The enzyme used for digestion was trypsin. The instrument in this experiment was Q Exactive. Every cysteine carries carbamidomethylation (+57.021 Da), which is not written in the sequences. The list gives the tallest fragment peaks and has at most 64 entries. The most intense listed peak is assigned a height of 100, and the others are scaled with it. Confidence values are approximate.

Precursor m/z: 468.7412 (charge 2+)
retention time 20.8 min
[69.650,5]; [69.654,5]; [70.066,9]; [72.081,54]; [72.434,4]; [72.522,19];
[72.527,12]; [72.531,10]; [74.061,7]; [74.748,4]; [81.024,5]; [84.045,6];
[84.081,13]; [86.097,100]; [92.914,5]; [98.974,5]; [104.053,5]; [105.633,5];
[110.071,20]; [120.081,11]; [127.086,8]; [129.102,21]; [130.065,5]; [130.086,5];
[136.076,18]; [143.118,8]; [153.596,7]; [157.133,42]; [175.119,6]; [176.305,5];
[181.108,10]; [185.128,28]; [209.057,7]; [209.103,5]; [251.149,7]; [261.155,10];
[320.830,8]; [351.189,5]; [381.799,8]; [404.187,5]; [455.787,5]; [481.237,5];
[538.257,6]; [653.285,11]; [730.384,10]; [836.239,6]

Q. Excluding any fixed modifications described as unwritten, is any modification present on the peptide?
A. Modifications to report: none.

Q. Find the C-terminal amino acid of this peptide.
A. K = lysine.

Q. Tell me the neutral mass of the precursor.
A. With 1.00728 as the proton mass, (m/z − 1.00728) × 2 = 935.468 Da.

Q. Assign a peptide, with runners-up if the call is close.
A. LAVDGGYNK - firm, 99%

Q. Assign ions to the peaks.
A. 261.16 [y2], 481.24 [y4], 538.26 [y5], 653.29 [y6], 185.13 [b2], 129.10 [y1-H2O], 130.09 [y1-NH3], 157.13 [a2], 72.08 [imm(V)], 84.08 [imm(K-NH3)], 86.10 [imm(L/I)], 136.08 [imm(Y)]

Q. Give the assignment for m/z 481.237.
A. m/z 481.237 is identified as y4, representing the last 4 residues (GYNK), charge 1+.

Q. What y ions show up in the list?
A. y2, y4, y5 and y6.

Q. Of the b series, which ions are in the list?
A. b2.